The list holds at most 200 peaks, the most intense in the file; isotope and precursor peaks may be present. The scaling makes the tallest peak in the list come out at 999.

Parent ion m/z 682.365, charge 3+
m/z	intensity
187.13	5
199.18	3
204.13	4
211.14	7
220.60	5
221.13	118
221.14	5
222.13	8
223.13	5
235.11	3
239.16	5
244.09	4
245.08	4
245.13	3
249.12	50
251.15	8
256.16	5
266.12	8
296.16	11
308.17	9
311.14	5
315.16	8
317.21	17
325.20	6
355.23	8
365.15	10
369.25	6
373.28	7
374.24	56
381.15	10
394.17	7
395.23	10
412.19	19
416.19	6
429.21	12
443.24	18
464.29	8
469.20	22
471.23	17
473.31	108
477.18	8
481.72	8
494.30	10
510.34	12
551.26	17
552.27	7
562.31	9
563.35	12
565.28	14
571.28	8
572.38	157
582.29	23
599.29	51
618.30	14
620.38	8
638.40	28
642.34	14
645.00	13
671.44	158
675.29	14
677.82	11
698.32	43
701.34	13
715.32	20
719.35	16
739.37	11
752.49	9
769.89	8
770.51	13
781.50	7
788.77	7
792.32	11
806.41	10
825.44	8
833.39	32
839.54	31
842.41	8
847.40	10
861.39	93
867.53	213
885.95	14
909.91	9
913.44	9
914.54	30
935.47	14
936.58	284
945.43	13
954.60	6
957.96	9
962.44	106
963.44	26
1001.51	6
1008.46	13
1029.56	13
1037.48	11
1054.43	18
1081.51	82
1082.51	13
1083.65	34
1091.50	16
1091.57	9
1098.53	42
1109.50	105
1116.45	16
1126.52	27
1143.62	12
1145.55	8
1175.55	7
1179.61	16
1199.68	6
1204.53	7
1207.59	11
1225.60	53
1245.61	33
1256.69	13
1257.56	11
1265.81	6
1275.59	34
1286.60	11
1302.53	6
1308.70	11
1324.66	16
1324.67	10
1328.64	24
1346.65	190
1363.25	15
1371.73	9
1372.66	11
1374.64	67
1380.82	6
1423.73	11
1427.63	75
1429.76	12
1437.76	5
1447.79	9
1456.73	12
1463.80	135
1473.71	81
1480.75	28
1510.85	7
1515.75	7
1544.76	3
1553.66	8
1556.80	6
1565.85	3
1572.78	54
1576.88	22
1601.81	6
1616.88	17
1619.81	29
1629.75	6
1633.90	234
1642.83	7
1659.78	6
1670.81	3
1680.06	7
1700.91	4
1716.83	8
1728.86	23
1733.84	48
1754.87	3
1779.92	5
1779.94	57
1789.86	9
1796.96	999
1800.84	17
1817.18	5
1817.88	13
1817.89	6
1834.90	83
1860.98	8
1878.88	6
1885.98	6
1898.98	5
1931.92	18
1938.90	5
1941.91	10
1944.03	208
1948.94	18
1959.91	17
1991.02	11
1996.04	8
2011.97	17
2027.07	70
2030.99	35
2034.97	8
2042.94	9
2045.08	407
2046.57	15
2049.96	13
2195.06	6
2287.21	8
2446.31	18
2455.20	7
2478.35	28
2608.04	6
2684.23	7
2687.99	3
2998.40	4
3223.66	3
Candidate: TFYGLHQDFPS(-h2o)VVVVGLGK
Certainty: highly likely, 90%
Also possible: none close
Formula: C98H145N23O25; Theoretical neutral mass: 2044.0782 Da; Explained intensity: 64%; Bonds covered: 18 of 18; Protein: Cytosol aminopeptidase (Lap3, Q9CPY7)
Fragment annotation:
204.13  y2
221.13  a2
222.13  a2+i
244.09  internal-QD
245.13  internal-FP
249.12  b2
251.15  internal-LH
256.16  internal-VVG
266.12  internal-HQ
308.17  internal-GLH
311.14  internal-FY
317.21  y3
374.24  y4
381.15  internal-HQD
394.17  b3-18
412.19  b3
469.20  b4
471.23  internal-YGLH
473.31  y5
481.72  b8(2+)
563.35  internal-PS(-h2o)VVVV
572.38  y6
582.29  b5
671.44  y7
701.34  b6-18
719.35  b6
770.51  y8
839.54  y9
847.40  b7
936.58  y10
962.44  b8
963.44  b8+i
1081.51  a9
1082.51  a9+i
1083.65  y11
1091.50  b9-18
1109.50  b9
1257.56  b11-18
1346.65  a12
1374.64  b12
1463.80  y14
1473.71  b13
1572.78  b14
1576.88  y15
1616.88  y16-17
1633.90  y16
1728.86  b16
1779.94  y17-17
1796.96  y17
1898.98  b18
1944.03  y18
2045.08  parent

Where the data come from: This sample is of Mus musculus origin. Enzyme used for proteolysis: trypsin. Analysis was carried out on timsTOF Pro. Multiply charged fragments may be listed at their singly charged m/z, since the data were charge-deconvoluted.